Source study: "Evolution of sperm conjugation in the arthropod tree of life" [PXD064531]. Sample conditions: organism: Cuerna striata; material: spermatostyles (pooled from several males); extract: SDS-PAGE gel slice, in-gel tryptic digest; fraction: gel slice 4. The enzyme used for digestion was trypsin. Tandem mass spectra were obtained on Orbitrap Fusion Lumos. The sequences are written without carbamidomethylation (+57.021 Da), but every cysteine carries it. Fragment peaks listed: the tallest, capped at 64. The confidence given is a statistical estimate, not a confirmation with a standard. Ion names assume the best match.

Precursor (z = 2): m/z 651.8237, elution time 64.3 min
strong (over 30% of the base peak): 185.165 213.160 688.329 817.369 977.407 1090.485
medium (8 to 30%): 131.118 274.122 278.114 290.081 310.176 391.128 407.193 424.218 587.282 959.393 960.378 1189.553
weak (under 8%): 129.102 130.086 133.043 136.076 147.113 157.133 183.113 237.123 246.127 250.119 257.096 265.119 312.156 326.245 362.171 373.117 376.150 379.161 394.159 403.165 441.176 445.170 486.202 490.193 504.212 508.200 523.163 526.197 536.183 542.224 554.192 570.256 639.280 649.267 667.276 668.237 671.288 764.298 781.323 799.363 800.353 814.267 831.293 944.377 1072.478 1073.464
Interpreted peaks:
147.11,y1
310.18,y2
424.22,y3
587.28,y4
688.33,y5
817.37,y6
977.41,y7
1090.49,y8
1189.55,y9
213.16,b2
326.25,b3
129.10,y1-H2O
130.09,y1-NH3
407.19,y3-NH3
570.26,y4-NH3
799.36,y6-H2O
800.35,y6-NH3
959.39,y7-H2O
960.38,y7-NH3
1072.48,y8-H2O
1073.46,y8-NH3
185.17,a2
237.12,int(TY-CO)
246.13,int(LC-CO)
250.12,int(YN-CO)
265.12,int(TY)
274.12,int(LC)
278.11,int(YN)
290.08,int(CE)
373.12,int(CET-H2O)
376.15,int(ETY-H2O)
379.16,int(TYN)
391.13,int(CET)
394.16,int(ETY)
403.17,int(LCE)
441.18,int(YNY)
504.21,int(LCET)
508.20,int(ETYN)
542.22,int(TYNY)
554.19,int(CETY)
133.04,imm. C(cam)
136.08,imm. Y
Top hit: LVLCETYNYK
Conf.: 0.99
Modified residues: only the fixed ones | Chemical formula: C59H91N13O18S | Share of listed intensity explained: 90% | Protein match: Glutamine synthetase (g.12758, A0A1B6FKB6) | Precursor neutral mass: 1301.633 Da